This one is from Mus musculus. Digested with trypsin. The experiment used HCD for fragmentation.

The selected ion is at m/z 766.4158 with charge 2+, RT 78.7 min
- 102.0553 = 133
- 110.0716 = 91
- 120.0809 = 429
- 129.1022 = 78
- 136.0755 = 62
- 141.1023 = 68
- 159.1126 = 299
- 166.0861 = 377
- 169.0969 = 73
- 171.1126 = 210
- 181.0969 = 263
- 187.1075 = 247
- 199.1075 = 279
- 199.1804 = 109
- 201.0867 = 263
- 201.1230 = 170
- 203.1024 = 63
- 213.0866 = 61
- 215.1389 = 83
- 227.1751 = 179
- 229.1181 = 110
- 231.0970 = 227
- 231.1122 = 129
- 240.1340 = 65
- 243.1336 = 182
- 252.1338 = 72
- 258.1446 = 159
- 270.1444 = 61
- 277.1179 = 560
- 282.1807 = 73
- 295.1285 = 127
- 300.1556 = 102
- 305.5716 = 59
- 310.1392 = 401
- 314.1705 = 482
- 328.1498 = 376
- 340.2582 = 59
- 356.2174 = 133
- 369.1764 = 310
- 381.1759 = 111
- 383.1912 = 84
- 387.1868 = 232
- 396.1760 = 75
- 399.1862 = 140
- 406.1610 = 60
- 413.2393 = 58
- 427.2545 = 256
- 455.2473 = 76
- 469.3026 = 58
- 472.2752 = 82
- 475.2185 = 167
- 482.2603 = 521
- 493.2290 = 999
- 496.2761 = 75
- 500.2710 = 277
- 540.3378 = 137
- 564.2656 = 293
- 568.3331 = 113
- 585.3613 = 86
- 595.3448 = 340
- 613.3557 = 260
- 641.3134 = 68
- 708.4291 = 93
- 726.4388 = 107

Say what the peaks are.
y4 = 493.2290 | y2-H2O = 277.1179 | b5-H2O = 482.2603 | int AEL = 314.1705 | immonium F = 120.0809 | int PTE-H2O = 310.1392 | y1 = 166.0861 | int PTE = 328.1498 | b6-H2O = 595.3448 | b4-H2O = 369.1764 | a2 = 159.1126 | y5 = 564.2656 | int PT = 199.1075 | b5 = 500.2710 | int AE = 201.0867 | int PT-H2O = 181.0969 | b6 = 613.3557 | int AELL = 427.2545 | b2 = 187.1075 | b4 = 387.1868 | int TE = 231.0970 | int VA = 171.1126 | int EL = 243.1336 | int LL = 227.1751 | y4-H2O = 475.2185 | b3 = 258.1446 | int EAPT = 399.1862 | immonium E = 102.0553 | int ELL = 356.2174 | y2 = 295.1285 | int LL-CO = 199.1804 | b7 = 726.4388 | int VAE = 300.1556 | b7-H2O = 708.4291 | a6 = 585.3613 | int EL-CO = 215.1389 | a5 = 472.2752 | y3 = 396.1760 | b2-H2O = 169.0969 | int APT-H2O = 252.1338 | b3-H2O = 240.1340 | int TE-CO = 203.1024 | int TE-H2O = 213.0866 | int APT = 270.1444 | int LLI = 340.2582 | int ELLI = 469.3026 | int VAEL = 413.2393

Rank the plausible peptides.
SVAELLIIEAPTEF (99%)

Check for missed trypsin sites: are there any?
Zero.

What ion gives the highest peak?
The ion y4 accounts for m/z 493.2290: the last 4 residues (PTEF), charge 1+.

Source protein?
Titin (Ttn, A2ASS6), residues 14601 to 14614.

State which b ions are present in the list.
b2, b3, b4, b5, b6 and b7.